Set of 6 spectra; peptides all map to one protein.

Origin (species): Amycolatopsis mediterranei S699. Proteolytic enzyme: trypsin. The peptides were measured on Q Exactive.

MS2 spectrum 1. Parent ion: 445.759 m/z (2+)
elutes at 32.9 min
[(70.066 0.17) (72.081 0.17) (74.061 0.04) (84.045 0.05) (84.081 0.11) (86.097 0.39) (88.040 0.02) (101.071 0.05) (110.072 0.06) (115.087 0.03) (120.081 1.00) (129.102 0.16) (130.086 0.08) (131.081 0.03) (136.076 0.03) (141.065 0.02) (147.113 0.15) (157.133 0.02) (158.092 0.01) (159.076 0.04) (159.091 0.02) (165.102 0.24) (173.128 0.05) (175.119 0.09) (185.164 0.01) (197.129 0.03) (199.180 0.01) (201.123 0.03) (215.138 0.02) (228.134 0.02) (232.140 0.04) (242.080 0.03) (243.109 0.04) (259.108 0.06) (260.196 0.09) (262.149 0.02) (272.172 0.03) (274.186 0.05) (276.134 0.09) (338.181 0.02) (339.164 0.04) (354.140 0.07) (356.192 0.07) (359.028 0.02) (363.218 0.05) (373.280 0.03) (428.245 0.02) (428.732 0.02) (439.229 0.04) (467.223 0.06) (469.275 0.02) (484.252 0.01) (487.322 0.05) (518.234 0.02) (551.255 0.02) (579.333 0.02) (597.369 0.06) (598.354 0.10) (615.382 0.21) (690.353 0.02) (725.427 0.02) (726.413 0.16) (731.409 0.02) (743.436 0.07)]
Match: FQQNLLK
Posterior probability: 0.99
Not ruled out: none in contention
Ions assigned:
mz,ion
84.045,imm(Q-NH3)
84.081,imm(K-NH3)
86.097,imm(L/I)
101.071,imm(Q)
120.081,imm(F)
129.102,y1-H2O
130.086,y1-NH3
147.113,y1
228.134,int. NL
243.109,int. QN
259.108,b2-NH3
260.196,y2
276.134,b2
356.192,int. QNL
373.280,y3
469.275,int. QNLL
484.252,int. QQNL
487.322,y4
518.234,b4
598.354,y5-NH3
615.382,y5
726.413,y6-NH3
743.436,y6

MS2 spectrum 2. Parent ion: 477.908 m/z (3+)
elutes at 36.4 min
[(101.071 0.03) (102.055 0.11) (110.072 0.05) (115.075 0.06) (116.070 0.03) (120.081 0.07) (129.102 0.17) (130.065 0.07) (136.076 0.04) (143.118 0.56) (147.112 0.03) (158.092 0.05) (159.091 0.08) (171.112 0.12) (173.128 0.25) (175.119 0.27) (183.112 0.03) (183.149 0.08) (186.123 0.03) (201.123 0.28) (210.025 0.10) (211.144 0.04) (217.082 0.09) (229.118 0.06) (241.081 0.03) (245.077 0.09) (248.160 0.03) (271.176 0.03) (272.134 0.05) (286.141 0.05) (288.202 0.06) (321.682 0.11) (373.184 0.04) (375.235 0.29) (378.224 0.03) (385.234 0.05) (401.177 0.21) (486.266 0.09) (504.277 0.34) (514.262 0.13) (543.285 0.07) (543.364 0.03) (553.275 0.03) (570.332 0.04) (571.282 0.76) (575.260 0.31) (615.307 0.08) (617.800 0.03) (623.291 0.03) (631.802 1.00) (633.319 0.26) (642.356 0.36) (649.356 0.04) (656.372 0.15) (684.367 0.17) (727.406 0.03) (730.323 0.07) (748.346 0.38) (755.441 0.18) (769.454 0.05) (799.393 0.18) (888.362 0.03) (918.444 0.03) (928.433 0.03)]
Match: RDELGLDEESLR
Posterior probability: 0.99
Not ruled out: none in contention
Ions assigned:
mz,ion
102.055,imm(E)
143.118,int. LG-CO
158.092,y1-NH3
171.112,int. LG
173.128,int. SL-CO
175.119,y1
183.112,int. SL-H2O
201.123,int. SL
217.082,int. ES
229.118,int. LD
245.077,int. DE
271.176,y2-NH3
272.134,b2
286.141,int. GLD
288.202,y2
373.184,a3
375.235,y3
401.177,b3
486.266,y4-H2O
504.277,y4
514.262,b4
543.285,a5
553.275,b5-H2O
571.282,b5
615.307,y5-H2O
633.319,y5
656.372,a6
684.367,b6
748.346,y6
799.393,b7
918.444,y8
928.433,b8

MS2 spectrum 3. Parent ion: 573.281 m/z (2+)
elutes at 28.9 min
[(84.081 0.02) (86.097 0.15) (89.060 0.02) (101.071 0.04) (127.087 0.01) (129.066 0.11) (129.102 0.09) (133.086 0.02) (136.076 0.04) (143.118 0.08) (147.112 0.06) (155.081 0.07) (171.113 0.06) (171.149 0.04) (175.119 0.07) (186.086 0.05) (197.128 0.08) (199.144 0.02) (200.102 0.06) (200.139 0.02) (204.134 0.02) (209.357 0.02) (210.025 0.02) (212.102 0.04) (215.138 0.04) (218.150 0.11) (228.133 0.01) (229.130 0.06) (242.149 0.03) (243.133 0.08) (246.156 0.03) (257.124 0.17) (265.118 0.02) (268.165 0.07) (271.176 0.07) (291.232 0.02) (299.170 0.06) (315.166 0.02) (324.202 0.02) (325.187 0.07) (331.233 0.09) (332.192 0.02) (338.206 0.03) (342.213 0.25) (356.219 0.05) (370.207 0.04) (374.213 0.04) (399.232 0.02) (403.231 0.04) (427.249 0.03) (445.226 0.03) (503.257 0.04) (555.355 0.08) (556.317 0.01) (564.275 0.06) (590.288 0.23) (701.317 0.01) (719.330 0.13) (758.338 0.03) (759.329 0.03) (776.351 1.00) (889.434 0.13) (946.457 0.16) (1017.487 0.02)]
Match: AGAGLGESEQAR
Posterior probability: 0.99
Not ruled out: none in contention
Ions assigned:
mz,ion
86.097,imm(L/I)
101.071,a2
129.066,b2
143.118,int. GL-CO
171.113,int. GL
175.119,y1
186.086,int. GAG
200.102,b3
228.133,int. GLG
229.130,y2-NH3
242.149,int. AGL
246.156,y2
257.124,b4
299.170,int. GAGL
342.213,a5
370.207,b5
374.213,y3
445.226,y8^2
503.257,y4
564.275,precursor-H2O^2
590.288,y5
701.317,y6-H2O
719.330,y6
758.338,y7-H2O
759.329,y7-NH3
776.351,y7
889.434,y8
946.457,y9
1017.487,y10

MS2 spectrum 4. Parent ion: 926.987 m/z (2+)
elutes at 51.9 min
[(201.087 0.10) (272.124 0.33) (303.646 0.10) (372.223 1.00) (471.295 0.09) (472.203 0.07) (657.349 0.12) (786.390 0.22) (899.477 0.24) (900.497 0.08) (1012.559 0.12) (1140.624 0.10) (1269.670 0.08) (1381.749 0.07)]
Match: AEAAELQQLLEADVPGAK
Posterior probability: 0.99
Not ruled out: none in contention
Ions assigned:
mz,ion
201.087,b2
272.124,b3
372.223,y4
471.295,y5
472.203,b5
657.349,y7
786.390,y8
899.477,y9
1012.559,y10
1140.624,y11
1381.749,y13

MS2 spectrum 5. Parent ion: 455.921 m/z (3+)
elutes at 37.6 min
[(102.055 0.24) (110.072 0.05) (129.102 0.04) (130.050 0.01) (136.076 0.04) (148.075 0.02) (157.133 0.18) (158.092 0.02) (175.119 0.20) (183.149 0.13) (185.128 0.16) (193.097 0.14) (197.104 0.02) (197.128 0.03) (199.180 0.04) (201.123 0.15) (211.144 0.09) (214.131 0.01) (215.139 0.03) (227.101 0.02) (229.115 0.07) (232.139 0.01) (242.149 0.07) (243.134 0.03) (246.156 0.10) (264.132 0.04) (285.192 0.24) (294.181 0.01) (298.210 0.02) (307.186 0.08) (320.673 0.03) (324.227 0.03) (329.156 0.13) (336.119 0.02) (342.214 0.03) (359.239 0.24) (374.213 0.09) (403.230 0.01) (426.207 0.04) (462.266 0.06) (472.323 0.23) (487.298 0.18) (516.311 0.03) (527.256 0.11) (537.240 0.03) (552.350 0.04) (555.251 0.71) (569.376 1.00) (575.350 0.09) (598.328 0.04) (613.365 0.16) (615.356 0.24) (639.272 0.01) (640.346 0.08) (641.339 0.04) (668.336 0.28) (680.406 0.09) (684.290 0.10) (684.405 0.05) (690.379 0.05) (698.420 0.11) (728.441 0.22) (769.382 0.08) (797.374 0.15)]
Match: GRDPEIEPLLAR
Posterior probability: 0.99
Not ruled out: none in contention
Ions assigned:
mz,ion
102.055,imm(E)
158.092,y1-NH3
175.119,y1
183.149,int. PL-CO
197.104,b2-NH3
211.144,int. PL
214.131,b2
215.139,int. EI-CO
227.101,int. PE
243.134,int. EI
246.156,y2
285.192,y5^2
324.227,int. PLL
329.156,b3
342.214,y3-NH3
359.239,y3
426.207,b4
462.266,y8-NH3^2
472.323,y4
527.256,a5
537.240,b5-H2O
552.350,y5-NH3
555.251,b5
569.376,y5
668.336,b6
680.406,y6-H2O
698.420,y6
769.382,a7
797.374,b7
Probable second peptide in the scan: ALLQLAQR, charge 2, m/z 456.78; its peaks: b2 185.128, b3 298.210, y3 374.213, y4 487.298, y5 615.356, y6 728.441

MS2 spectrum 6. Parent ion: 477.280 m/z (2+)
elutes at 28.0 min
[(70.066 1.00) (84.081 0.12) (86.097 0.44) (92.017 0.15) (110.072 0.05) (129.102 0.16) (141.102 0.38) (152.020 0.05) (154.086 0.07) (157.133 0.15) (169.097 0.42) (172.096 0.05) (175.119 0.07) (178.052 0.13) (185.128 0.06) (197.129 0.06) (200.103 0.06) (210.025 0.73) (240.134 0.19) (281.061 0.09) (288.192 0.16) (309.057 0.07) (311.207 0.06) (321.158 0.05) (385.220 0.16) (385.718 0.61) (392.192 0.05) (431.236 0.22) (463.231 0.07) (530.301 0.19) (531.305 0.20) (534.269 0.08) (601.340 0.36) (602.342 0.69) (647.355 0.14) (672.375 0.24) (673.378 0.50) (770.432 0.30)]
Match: LAPAAVANAR
Posterior probability: 0.99
Not ruled out: none in contention
Ions assigned:
mz,ion
70.066,imm(P)
86.097,imm(L/I)
157.133,a2
175.119,y1
185.128,b2
240.134,int. APA
385.220,y8^2
431.236,y4
530.301,y5
601.340,y6
672.375,y7

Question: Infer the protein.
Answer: Peptidyl-dipeptidase Dcp (RAM_23615, A0A9R0NYY4).

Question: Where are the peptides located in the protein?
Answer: RDELGLDEESLR (124-135), AGAGLGESEQAR (147-158), FQQNLLK (173-179), LAPAAVANAR (306-315), AEAAELQQLLEADVPGAK (316-333), GRDPEIEPLLAR (667-678).

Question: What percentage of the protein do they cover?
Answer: The peptides include 71 of the 684 residues of the protein (10%).